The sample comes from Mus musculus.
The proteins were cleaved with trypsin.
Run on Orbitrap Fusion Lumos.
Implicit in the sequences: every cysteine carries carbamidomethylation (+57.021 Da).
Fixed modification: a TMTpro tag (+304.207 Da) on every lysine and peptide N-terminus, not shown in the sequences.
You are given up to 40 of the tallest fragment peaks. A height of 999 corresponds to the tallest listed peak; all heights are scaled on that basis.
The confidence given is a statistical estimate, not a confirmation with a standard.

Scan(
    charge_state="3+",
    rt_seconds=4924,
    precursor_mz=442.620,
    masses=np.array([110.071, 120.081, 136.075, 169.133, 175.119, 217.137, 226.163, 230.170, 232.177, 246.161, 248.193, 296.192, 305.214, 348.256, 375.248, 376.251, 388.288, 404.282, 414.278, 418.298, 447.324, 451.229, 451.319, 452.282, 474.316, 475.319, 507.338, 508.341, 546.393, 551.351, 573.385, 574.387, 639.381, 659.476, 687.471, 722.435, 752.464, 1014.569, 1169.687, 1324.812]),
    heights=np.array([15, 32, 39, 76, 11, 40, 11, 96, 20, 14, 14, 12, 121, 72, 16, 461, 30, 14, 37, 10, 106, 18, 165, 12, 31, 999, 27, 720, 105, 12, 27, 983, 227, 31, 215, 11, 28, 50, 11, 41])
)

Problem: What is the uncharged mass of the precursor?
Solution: The expression (m/z − 1.00728) × 3 evaluates to 1324.838 Da.

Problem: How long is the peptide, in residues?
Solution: Residue count: 7.

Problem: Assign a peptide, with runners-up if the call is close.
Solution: AVVLMGK
Estimated probability: 0.99

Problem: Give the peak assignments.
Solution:
| m/z | ion |
|---|---|
| 451.319 | y1 |
| 226.163 | y1++ |
| 508.341 | y2 |
| 639.381 | y3 |
| 752.464 | y4 |
| 376.251 | b1 |
| 475.319 | b2 |
| 574.387 | b3 |
| 687.471 | b4 |
| 246.161 | y2-NH3++ |
| 348.256 | a1 |
| 447.324 | a2 |
| 546.393 | a3 |
| 659.476 | a4 |
| 305.214 | tag ion |

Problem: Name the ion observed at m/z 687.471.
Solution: m/z 687.471: b4, the first 4 residues (AVVL), charge 1+.

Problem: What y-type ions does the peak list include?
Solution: y1, y2, y3 and y4.

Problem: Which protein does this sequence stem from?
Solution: Large ribosomal subunit protein uL10 (Rplp0, P14869), residues 51 to 57.